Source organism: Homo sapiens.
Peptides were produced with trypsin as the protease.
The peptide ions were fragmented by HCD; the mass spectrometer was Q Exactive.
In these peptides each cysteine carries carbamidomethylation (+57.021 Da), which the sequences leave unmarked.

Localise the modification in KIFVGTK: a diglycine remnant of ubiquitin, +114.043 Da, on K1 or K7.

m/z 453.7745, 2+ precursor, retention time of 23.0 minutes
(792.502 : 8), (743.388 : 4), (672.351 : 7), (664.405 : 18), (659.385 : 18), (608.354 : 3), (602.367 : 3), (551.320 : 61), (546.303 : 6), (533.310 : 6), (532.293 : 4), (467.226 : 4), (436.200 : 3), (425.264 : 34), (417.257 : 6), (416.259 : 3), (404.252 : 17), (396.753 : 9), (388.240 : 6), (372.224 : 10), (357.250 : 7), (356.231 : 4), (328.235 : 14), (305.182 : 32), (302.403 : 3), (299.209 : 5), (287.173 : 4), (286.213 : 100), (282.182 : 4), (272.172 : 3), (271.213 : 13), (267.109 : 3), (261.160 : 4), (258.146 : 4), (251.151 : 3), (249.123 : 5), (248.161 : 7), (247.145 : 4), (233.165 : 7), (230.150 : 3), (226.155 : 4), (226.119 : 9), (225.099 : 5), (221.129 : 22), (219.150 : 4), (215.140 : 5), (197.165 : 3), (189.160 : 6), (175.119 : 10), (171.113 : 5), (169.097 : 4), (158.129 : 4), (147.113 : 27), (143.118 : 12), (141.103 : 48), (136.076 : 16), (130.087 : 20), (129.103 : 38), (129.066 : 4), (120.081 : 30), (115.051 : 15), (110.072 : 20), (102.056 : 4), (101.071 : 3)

Judged by y1 at 147.113, y3 at 305.182 and y5 at 551.320, the fit is to K1 and not to K7. The modified site is K1, giving K(+114.04)IFVGTK.

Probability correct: 99%
Peaks accounted for: 120.081 [imm(F)]; 129.103 [y1-H2O]; 130.087 [y1-NH3]; 147.113 [y1]; 230.150 [y2-H2O]; 248.161 [y2]; 258.146 [internal VGT]; 287.173 [y3-H2O]; 305.182 [y3]; 328.235 [a2]; 356.231 [b2]; 404.252 [y4]; 533.310 [y5-H2O]; 551.320 [y5]; 602.367 [b4]; 659.385 [b5]; 664.405 [y6]